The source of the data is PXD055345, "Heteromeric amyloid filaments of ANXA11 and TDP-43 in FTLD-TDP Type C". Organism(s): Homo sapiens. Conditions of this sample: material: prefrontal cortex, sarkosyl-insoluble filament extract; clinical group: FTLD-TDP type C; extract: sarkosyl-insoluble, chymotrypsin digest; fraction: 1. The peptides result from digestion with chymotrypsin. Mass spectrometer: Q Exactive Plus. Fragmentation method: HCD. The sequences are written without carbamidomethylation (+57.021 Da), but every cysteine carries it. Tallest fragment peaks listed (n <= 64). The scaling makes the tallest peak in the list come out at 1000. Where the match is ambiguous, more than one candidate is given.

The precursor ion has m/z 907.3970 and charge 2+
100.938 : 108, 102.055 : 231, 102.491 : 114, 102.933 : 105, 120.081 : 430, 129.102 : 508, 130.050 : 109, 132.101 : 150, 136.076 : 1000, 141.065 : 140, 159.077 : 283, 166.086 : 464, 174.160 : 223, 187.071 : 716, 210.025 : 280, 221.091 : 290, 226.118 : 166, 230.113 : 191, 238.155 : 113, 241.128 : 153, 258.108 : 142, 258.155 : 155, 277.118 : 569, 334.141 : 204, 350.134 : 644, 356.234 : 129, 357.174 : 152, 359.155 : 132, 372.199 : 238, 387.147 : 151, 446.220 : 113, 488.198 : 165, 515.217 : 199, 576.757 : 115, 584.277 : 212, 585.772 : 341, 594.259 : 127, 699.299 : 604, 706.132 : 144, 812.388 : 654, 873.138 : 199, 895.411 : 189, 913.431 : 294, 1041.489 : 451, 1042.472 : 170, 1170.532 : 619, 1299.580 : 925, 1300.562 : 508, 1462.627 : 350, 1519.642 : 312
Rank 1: TRNPDDITQEEYGEF, high, 99%
Chemical formula: C77H112N20O31
Precursor error: -0.4 ppm
Intensity explained: 76%
Backbone bonds with an ion: 12 of 14
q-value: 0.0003
Species: Homo sapiens
Neutral mass: 1812.779 Da
Assigned peaks:
100.938 : 108 = ?, 102.055 : 231 = immonium E, 102.491 : 114 = ?, 102.933 : 105 = ?, 120.081 : 430 = immonium F, 129.102 : 508 = ?, 130.050 : 109 = ?, 132.101 : 150 = ?, 136.076 : 1000 = immonium Y, 141.065 : 140 = ?, 159.077 : 283 = int(GE-CO), 166.086 : 464 = y1, 174.160 : 223 = ?, 187.071 : 716 = int(GE), 210.025 : 280 = ?, 221.091 : 290 = int(YG), 226.118 : 166 = ?, 230.113 : 191 = int(TQ), 238.155 : 113 = ?, 241.128 : 153 = b2-NH3, 258.108 : 142 = int(QE), 258.155 : 155 = b2, 277.118 : 569 = y2-H2O, 334.141 : 204 = y3-H2O, 350.134 : 644 = int(EYG), 356.234 : 129 = ?, 357.174 : 152 = ?, 359.155 : 132 = int(TQE), 372.199 : 238 = b3, 387.147 : 151 = int(QEE), 446.220 : 113 = ?, 488.198 : 165 = int(TQEE), 515.217 : 199 = y4, 576.757 : 115 = b10-H2O 2+, 584.277 : 212 = b5, 585.772 : 341 = b10 2+, 594.259 : 127 = ?, 699.299 : 604 = b6, 706.132 : 144 = ?, 812.388 : 654 = b7, 873.138 : 199 = ?, 895.411 : 189 = b8-H2O, 913.431 : 294 = b8, 1041.489 : 451 = b9, 1042.472 : 170 = ?, 1170.532 : 619 = b10, 1299.580 : 925 = b11, 1300.562 : 508 = ?, 1462.627 : 350 = b12, 1519.642 : 312 = b13